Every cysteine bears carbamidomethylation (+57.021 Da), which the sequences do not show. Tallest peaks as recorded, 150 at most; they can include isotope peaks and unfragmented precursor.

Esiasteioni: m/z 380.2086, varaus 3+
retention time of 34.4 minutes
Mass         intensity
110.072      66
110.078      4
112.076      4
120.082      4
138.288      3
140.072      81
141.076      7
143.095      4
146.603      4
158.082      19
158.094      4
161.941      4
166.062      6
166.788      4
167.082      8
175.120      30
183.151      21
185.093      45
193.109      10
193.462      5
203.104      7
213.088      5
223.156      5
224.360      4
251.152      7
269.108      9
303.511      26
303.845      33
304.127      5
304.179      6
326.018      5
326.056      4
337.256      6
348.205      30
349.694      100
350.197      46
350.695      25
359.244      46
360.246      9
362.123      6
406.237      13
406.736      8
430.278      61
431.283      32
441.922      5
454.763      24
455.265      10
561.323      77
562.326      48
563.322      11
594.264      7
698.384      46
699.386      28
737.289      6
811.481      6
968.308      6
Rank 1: ETPLHMAAIR
Probability correct: 99%
Lower-ranked matches: n/a
Modifications: none
Elemental formula: C49H83N15O14S
Calculated mass: 1137.5965 Da
Precursor mass error: +6.6 ppm
From protein: Ankyrin repeat domain-containing protein 12 (ANKRD12, Q6UB98)
Position in protein: 186-195
Organism: Homo sapiens
Neutral mass: 1137.604 Da
Residues whose order the peaks leave open: E1-T2, A8-I9
Ion assignments:
immonium H: 110.072
y1-NH3: 158.094
y1: 175.120
a2: 203.104
b2-H2O: 213.088
int LH-CO: 223.156
int LH: 251.152
int HM: 269.108
y8 3+: 303.511
int PLH: 348.205
y6 2+: 349.694
y6 2+ M+1: 350.197
y3: 359.244
y3 M+1: 360.246
y7 2+: 406.237
y7 2+ M+1: 406.736
y4: 430.278
y4 M+1: 431.283
y8 2+: 454.763
y8 2+ M+1: 455.265
y5: 561.323
y5 M+1: 562.326
y6: 698.384
y6 M+1: 699.386

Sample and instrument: Derived from Homo sapiens. The technique used to fragment the peptides was HCD.